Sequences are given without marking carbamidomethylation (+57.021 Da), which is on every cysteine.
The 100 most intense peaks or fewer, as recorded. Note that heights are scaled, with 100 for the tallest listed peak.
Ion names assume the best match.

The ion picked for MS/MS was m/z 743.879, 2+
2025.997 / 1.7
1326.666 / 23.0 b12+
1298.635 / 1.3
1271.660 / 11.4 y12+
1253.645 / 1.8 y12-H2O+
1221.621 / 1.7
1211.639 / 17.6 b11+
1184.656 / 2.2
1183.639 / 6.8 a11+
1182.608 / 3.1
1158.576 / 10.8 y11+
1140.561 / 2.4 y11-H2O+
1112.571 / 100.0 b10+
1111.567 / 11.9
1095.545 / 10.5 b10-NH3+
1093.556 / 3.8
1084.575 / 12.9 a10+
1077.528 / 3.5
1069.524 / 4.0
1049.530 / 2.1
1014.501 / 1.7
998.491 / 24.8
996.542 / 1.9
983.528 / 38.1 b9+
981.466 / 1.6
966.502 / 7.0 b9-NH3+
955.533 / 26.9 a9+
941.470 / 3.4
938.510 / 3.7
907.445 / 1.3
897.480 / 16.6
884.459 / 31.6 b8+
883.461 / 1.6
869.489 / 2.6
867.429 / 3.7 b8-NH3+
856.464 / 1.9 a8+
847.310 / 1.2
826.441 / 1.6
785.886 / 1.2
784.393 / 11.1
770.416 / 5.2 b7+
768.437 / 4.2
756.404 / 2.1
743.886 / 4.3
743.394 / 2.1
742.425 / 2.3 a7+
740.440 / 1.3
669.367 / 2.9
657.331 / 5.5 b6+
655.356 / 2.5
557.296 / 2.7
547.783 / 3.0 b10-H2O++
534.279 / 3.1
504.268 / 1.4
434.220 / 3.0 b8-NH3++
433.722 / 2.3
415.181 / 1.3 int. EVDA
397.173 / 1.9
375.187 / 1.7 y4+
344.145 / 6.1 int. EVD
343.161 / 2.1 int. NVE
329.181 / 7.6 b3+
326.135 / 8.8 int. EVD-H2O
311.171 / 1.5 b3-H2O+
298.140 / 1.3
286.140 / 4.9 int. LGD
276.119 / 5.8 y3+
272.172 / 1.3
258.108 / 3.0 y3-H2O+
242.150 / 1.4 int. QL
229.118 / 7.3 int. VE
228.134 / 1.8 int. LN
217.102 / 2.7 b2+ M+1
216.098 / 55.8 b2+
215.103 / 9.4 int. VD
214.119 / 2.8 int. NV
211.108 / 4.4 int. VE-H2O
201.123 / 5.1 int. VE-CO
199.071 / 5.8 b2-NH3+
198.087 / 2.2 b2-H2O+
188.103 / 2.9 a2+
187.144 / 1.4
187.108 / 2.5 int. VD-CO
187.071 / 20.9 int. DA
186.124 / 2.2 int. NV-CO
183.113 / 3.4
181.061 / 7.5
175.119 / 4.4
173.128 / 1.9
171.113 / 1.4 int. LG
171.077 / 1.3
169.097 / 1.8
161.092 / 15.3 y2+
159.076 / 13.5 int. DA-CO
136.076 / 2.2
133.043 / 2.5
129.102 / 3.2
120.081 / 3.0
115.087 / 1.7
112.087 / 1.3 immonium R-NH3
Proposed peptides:
- SQLGDRLNVEVDAA | 99%
Molecular formula: C61H103N19O24
Intensity explained: 75%
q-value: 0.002
Observed mass: 1485.743 Da
Cleavage: one end was not made by the enzyme
Residues whose order the peaks leave open: S1-Q2, G4-R6

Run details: The sample comes from Homo sapiens. The sample was digested using trypsin. The instrument used was Orbitrap Exploris 480. Multiply charged fragments may be listed at their singly charged m/z, since the data were charge-deconvoluted.